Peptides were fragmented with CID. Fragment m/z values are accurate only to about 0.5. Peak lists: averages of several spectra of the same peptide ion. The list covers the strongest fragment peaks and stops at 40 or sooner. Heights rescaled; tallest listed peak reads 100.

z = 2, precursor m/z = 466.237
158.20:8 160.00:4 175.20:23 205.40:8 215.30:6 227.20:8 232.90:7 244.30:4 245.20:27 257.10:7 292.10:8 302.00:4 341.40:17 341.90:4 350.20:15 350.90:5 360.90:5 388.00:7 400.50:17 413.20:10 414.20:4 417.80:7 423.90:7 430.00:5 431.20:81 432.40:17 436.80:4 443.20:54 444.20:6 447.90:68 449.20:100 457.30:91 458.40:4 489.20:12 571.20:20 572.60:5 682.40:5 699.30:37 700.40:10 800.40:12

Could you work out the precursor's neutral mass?
It comes to 930.459 Da, via (m/z − 1.00728) × 2.

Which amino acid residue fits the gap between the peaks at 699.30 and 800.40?
Here the gap is 101.10, a match for threonine (T) with its residue mass of 101.05.

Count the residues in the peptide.
The peptide has 8 residues.

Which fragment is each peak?
  443.20 y4
  571.20 y5 +Q
  699.30 y6 +Q
  350.20 y6^2
  800.40 y7 +T
  232.90 b2 +MT
  489.20 b4 +QQ
  457.30 parent-18^2
  444.20 y4 iso1
  700.40 y6 iso1

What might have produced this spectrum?
MTQQPQAK
Chance of being right: 0.98
Next best: nothing close

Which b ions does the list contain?
b2 and b4.